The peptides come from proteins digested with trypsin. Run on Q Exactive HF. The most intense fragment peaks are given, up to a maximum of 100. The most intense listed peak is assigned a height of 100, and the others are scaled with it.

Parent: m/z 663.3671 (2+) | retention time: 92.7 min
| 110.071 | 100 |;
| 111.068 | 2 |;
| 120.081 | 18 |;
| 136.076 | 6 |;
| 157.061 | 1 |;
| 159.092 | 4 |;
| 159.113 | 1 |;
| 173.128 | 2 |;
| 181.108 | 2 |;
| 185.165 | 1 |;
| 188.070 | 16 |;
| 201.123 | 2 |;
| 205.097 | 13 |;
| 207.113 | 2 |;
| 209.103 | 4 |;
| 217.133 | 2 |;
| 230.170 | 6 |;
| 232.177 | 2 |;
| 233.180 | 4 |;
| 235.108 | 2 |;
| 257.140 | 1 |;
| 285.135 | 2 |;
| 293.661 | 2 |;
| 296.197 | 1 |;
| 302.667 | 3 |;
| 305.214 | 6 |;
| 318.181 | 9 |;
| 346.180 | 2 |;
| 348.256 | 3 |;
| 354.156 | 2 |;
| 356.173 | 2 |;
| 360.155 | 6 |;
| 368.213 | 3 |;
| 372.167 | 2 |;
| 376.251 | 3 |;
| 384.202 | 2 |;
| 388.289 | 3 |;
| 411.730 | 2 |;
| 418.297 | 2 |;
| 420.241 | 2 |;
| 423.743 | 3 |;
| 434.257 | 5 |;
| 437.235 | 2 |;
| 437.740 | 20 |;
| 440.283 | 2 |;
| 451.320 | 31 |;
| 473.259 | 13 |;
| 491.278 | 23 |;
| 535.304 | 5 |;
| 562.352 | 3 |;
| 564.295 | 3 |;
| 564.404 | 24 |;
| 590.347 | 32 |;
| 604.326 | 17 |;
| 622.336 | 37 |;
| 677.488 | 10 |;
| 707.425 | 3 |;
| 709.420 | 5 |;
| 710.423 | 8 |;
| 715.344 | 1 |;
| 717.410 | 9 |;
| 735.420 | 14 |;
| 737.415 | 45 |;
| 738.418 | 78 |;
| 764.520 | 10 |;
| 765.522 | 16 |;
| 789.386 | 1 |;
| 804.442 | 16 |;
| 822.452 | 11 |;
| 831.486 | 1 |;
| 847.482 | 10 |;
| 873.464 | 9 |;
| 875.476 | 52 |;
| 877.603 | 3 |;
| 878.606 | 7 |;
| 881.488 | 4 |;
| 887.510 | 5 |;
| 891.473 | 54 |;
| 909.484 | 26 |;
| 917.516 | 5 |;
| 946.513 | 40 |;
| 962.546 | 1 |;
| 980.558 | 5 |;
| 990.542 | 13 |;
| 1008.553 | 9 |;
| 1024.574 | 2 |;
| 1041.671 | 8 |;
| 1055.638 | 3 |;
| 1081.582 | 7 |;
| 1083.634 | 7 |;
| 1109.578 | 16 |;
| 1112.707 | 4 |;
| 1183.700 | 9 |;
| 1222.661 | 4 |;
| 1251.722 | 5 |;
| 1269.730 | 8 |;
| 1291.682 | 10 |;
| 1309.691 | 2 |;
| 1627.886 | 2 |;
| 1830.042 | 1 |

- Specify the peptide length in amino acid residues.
  Number of residues: 9.

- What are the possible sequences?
  (tmtpro)-ETSISSVIW (confidence 99%)

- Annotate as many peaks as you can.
  b6-H2O at 891.47 | b3 at 622.34 | b6 at 909.48 | b3-H2O at 604.33 | b5-H2O at 804.44 | b4 at 735.42 | y1 at 205.10 | b7-H2O at 990.54 | b5 at 822.45 | b7 at 1008.55 | y2 at 318.18 | b4-H2O at 717.41 | whole tag at 305.21 | a7 at 980.56 | b1 at 434.26 | b2 at 535.30 | imm. W at 159.09 | a6 at 881.49 | a4 at 707.43

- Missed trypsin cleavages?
  None were missed.

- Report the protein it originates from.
  Interleukin-1 receptor accessory protein-like 1 (Il1rapl1, P59824), residues 688 to 696.

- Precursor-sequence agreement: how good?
  The theoretical m/z is 663.3672, which gives an error of -0.2 ppm.

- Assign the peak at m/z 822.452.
  What appears at m/z 822.452 is b5, namely the first 5 residues (ETSIS), charge 1+.